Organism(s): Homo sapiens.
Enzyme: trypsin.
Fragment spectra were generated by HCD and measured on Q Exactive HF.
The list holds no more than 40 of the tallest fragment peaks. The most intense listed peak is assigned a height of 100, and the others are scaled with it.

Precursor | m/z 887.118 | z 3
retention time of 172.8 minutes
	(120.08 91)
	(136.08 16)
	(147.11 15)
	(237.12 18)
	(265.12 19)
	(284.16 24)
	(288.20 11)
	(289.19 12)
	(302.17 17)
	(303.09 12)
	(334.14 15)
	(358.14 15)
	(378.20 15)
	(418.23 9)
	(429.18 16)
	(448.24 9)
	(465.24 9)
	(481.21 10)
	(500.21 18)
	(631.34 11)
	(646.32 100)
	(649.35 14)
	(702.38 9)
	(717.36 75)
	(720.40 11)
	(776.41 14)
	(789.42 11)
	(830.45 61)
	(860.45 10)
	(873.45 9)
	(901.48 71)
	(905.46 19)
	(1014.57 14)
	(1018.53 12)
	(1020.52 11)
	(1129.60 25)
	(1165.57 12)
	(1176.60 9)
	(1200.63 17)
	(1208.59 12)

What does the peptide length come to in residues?
Its length is 26 residues.

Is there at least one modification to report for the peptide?
No, nothing to report.

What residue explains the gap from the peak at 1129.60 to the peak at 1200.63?
Gap 71.03: alanine (A), residue mass 71.04.

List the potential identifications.
TSLYLAASASAEFFADIALAPMEAAK
How sure: 0.99

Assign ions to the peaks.
- y_1, 147.11
- y_3, 289.19
- y_4, 418.23
- y_6, 646.32
- y_7, 717.36
- y_8, 830.45
- y_9, 901.48
- y_10, 1014.57
- y_11, 1129.60
- y_12, 1200.63
- b_3, 302.17
- b_4, 465.24
- b_6, 649.35
- b_7, 720.40
- b_12, 1165.57
- b_3-18, 284.16
- b_6-18, 631.34
- b_7-18, 702.38
- b_8-18, 789.42
- b_9-18, 860.45
- b_11-18, 1018.53
- internal FAD, 334.14
- internal PME, 358.14
- internal FFAD, 481.21
- imm(F), 120.08
- imm(Y), 136.08

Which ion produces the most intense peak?
The peak at m/z 646.32 is assigned to y_6, which represents the last 6 residues (PMEAAK), charge 1+.